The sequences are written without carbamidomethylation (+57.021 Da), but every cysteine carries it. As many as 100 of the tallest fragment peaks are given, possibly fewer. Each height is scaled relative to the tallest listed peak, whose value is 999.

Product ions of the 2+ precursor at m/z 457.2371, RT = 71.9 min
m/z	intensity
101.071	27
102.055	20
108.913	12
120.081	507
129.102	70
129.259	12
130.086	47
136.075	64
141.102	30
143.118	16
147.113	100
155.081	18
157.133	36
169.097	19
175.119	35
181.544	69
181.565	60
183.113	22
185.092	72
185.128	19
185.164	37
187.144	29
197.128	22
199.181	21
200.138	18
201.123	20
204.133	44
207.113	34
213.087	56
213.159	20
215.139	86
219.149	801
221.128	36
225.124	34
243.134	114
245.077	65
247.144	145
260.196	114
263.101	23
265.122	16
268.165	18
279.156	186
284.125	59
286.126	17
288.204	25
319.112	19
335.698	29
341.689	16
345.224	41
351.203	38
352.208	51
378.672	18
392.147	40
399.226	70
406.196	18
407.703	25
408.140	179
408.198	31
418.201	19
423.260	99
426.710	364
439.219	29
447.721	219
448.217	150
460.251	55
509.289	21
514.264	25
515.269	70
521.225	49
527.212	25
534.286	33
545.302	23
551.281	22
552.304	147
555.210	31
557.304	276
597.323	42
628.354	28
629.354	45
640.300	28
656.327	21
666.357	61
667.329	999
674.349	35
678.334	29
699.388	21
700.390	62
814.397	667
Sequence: VFDEYLK (0.99)
Modifications: none; Bond coverage: 6 of 6; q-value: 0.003; Observed mass: 912.460 Da; Specificity: one end was not made by the enzyme
Assignments: 147.113 -> y1; 260.196 -> y2; 423.260 -> y3; 552.304 -> y4; 667.329 -> y5; 814.397 -> y6; 407.703 -> y6^2; 247.144 -> b2; 129.102 -> y1-H2O; 130.086 -> y1-NH3; 534.286 -> y4-H2O; 219.149 -> a2; 245.077 -> internal-DE; 263.101 -> internal-FD; 392.147 -> internal-FDE; 406.196 -> internal-EYL; 408.140 -> internal-DEY; 521.225 -> internal-DEYL; 555.210 -> internal-FDEY; 102.055 -> E immonium; 120.081 -> F immonium; 136.075 -> Y immonium

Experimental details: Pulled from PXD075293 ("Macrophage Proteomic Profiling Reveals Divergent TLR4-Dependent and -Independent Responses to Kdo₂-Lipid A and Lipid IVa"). Biological source: Mus musculus. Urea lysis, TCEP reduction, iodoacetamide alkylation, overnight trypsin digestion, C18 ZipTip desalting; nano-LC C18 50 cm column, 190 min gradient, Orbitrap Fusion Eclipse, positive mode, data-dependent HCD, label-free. Sample details: strain: immortalized bone-marrow-derived macrophages (iBMDM); material: cells; genotype: wild type; treatment: Pam3CSK4 priming then transfected Kdo2-lipid A (double stimulation); time: 6 h priming then 24 h transfection. Digestion of the proteins employed trypsin. Peptides were fragmented with HCD.